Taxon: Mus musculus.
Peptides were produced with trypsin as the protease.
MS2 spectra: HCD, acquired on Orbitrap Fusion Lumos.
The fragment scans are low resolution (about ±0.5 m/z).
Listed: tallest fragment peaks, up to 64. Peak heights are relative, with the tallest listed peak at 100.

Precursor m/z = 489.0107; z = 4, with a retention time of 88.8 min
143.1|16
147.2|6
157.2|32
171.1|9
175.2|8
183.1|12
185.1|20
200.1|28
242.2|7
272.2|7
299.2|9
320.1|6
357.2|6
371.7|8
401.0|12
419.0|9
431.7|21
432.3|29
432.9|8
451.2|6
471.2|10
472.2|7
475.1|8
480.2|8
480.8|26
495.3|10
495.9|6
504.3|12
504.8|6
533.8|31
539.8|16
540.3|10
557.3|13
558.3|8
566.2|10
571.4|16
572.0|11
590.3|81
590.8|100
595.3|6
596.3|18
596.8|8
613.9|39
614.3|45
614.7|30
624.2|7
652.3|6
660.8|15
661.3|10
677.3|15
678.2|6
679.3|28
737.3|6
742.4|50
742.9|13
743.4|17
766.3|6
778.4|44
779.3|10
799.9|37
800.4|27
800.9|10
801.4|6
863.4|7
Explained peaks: 175.2 -> y1, 475.1 -> y5, 742.4 -> y8, 371.7 -> y8++, 504.3 -> y10++, 539.8 -> y11++, 596.3 -> y12++, 660.8 -> y13++, 742.9 -> y14++, 799.9 -> y15++, 533.8 -> y15+++, 590.3 -> y17+++, 614.3 -> y18+++, 185.1 -> b2, 242.2 -> b3, 272.2 -> y2-H2O, 157.2 -> a2 or y1-H2O, 495.3 -> y10-H2O++ or y14+++
Likeliest peptide: LAGLDYELAHKPGLGAGDR
How sure: 0.99
Competing matches: -
Molecular formula: C86H137N25O27; Calculated mass: 1952.0116 Da; Bonds covered: 12 of 18; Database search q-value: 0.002; Organism: Mus musculus